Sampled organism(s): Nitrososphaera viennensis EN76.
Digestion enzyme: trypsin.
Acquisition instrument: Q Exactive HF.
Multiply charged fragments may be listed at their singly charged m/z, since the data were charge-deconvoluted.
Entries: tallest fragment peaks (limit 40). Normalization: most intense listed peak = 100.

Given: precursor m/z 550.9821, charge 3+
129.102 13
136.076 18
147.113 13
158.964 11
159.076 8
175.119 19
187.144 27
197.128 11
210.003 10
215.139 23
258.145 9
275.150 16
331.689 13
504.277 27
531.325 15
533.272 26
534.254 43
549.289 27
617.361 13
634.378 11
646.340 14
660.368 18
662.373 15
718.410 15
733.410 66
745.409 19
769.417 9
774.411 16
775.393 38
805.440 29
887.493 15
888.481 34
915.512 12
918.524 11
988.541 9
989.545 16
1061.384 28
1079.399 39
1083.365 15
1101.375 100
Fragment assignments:
175.119 → y1
504.277 → y4
617.361 → y5
718.410 → y6
805.440 → y7
918.524 → y8
549.289 → b5
275.150 → b5++
662.373 → b6
331.689 → b6++
733.410 → b7
915.512 → b9-H2O
634.378 → a6
Top hit: RHPSAIALSTITLDR [99%]
Monoisotopic mass: 1649.9213 Da
Backbone bonds with an ion: 8 of 14
Source protein: Luciferase-like monooxygenase family protein (NVIE_015060, A0A060HKE5)
Species: Nitrososphaera viennensis
Measured neutral mass: 1649.924 Da